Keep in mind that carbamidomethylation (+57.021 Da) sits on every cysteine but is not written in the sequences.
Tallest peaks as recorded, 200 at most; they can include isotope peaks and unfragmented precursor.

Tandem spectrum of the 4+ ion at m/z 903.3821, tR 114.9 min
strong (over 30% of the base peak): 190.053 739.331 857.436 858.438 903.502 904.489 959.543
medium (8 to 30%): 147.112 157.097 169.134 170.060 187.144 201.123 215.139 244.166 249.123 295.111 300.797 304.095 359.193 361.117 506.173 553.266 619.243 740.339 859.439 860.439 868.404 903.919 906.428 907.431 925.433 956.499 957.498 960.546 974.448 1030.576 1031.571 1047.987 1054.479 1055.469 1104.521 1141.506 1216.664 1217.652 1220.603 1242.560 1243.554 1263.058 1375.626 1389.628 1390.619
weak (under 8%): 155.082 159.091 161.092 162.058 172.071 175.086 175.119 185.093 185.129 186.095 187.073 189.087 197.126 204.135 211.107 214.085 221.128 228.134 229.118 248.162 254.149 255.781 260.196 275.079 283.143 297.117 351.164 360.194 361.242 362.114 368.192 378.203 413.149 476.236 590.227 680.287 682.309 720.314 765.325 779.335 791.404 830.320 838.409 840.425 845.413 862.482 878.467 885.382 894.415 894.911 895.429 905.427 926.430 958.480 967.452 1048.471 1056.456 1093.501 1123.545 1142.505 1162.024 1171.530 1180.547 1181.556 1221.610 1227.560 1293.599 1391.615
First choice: (+42.01)-M(+15.99)NGPVDGLCDHSLSEEGAFM(+15.99)FTSESVGEGHPDK, probability 0.90
Mods: acetylation on the N-terminus, oxidation on M1 and oxidation on M20 | Calculated monoisotopic mass: 3609.4970 Da | Precursor mass error: +0.6 ppm | Explained intensity: 25% | Measured neutral mass: 3609.499 Da
Peak annotations: 190.05 (b1); 739.33 (y7); 1141.51 (y11); 359.19 (y3); 1242.56 (y12); 1389.63 (y13); 1243.55 (y12 13C); 925.43 (y9); 553.27 (y5); 147.11 (y1); 1390.62 (y13 13C); 361.12 (b3); 1054.48 (y10); 740.34 (y7 13C); 304.10 (b2); 619.24 (b11-NH3++); 838.41 (y8); 162.06 (a1); 1142.51 (y11 13C); 926.43 (y9 13C); 1391.62 (y13 13C2); 297.12 (b3-CH4SO); 185.09 (y5+++); 682.31 (y6); 254.15 (internal GPV); 360.19 (y3 13C); 368.19 (internal NGPV)
Likely co-fragmented peptide: TIYVSGQIGM(+15.99)DPSSGQLVPGGVAEEAK (3+, m/z 902.78): 215.14 (b2); 378.20 (b3); 476.24 (y4); 857.44 (y9); 956.50 (y10)

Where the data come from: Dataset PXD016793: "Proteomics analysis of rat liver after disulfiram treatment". Taxon: Rattus norvegicus. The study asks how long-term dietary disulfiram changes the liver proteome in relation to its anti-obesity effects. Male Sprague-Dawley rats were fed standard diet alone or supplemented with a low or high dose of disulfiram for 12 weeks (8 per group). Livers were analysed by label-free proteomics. Experimental condition: strain: Sprague-Dawley; material: liver; treatment: none (standard diet alone); dose: 0 mg/kg body weight; medium: standard diet; time: 12 weeks. The proteins were cleaved with trypsin. The spectra come from Q Exactive, and fragmentation was by HCD.